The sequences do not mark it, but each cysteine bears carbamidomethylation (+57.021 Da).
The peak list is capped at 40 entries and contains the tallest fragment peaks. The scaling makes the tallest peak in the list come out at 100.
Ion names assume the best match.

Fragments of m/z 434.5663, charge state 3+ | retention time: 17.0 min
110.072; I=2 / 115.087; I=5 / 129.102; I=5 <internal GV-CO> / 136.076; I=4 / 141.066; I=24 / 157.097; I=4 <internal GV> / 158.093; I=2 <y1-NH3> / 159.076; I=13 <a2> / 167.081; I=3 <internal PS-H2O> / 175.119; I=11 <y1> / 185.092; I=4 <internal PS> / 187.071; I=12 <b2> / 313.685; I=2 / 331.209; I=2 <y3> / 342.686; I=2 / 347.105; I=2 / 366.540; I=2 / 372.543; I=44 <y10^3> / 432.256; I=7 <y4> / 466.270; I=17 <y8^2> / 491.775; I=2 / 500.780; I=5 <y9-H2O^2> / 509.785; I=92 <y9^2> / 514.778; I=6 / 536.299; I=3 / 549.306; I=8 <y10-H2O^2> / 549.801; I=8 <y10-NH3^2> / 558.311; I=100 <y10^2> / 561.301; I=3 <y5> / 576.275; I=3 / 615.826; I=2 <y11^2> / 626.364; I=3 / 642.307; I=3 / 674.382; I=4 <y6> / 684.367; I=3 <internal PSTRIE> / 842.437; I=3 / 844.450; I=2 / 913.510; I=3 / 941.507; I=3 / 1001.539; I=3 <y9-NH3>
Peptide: ADPSTRIETGVR
Posterior probability: 99%
Other possibilities: none found
PTMs: none
Calculated mass: 1300.6735 Da
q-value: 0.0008
Organism: Homo sapiens
Order not fixed by the main ion series: T5-R6, G10-V11

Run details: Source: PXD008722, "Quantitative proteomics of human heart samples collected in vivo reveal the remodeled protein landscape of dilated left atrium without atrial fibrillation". The sample analysed here came from Homo sapiens. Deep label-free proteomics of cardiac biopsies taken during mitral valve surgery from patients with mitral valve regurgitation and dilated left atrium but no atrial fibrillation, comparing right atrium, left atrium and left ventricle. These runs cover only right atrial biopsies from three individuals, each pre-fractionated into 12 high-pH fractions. Experimental condition: material: right atrium biopsy; clinical group: mitral valve regurgitation; fraction: 6. For digestion, trypsin was used. Peptides were fragmented with HCD and the spectra were recorded on Q Exactive.